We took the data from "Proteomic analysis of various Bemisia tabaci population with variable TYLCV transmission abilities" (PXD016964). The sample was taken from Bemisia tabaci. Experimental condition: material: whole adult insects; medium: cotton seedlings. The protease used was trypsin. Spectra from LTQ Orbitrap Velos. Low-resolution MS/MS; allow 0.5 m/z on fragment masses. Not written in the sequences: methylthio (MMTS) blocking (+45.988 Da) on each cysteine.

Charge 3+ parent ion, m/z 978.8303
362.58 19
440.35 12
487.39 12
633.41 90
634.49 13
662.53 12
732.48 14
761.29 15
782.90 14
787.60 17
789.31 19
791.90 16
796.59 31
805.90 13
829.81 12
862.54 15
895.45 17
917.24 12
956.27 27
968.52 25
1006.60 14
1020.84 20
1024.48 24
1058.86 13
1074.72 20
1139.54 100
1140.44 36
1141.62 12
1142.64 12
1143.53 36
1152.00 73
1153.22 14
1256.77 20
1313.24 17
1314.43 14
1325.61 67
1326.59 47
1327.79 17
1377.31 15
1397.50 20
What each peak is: y5 at 633.41, y6 +V at 732.48, y7 +Y at 895.45, y8 +E at 1024.48, y9 +D at 1139.54, y10 +W at 1325.61, y18(2+) at 1074.72, b15(2+) at 805.90, b17(2+) +WD at 956.27, b18(2+) +E at 1020.84, b20(2+) +YV at 1152.00, y8-H2O at 1006.60, y13-H2O(2+) at 789.31, y24-H2O(2+) at 1377.31, b15-H2O(2+) at 796.59, b14-NH3(2+) or b14-H2O(2+) at 761.29, b22(2+) or y22-H2O(2+) at 1256.77, b23(2+) or y23-H2O(2+) at 1313.24, y5 iso1 at 634.49, y9 iso1 at 1140.44, y10 iso1 at 1326.59
Top hit: YKLEGPVAGNFYQAAWDEYVPILYK (confidence 90%)
Elemental formula: C142H200N30O38
Monoisotopic mass: 2933.4640 Da
Cleavages seen: 7 of 24
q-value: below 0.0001
Measured neutral mass: 2933.469 Da
Residues whose order the peaks leave open: Y1-V7, A8-A15, P21-K25